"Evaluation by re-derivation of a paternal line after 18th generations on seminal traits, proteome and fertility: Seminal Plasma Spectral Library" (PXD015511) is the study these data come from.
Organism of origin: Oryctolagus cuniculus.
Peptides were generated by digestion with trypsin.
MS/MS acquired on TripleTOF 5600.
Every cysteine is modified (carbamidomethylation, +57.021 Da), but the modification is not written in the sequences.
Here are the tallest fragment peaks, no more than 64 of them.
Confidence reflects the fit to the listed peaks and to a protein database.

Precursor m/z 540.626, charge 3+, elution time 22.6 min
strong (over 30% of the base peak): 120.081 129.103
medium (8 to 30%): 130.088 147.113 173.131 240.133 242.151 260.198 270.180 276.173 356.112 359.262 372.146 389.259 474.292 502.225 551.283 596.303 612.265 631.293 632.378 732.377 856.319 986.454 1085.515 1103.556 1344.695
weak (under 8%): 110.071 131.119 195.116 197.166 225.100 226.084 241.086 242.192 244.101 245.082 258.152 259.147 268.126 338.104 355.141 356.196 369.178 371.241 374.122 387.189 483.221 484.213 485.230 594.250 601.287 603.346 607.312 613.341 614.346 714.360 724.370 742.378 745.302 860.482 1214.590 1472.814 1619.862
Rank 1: FKIQNEKEEDVLK, almost certain, 99%
PTMs: none
Formula: C72H118N18O24
Taxon: Oryctolagus cuniculus
Annotation: y1-H2O 129.103, F immonium 120.081, y2 260.198, y1 147.113, y1-NH3 130.088, y11 1344.695, int. EED-H2O 356.112, y6 732.377, b2 276.173, b3 389.259, y9 1103.556, y3 359.262, y4 474.292, y12 1472.814, int. IQN 356.196, y6-H2O 714.360, y10-NH3 1214.590, precursor 1619.862, y5 603.346, int. EED 374.122, b3-H2O 371.241, b6-H2O 742.378, y7 860.482, b5-H2O 613.341, int. EKE-H2O 369.178, y10-H2O++ 607.312, b2-NH3 259.147, int. EKE 387.189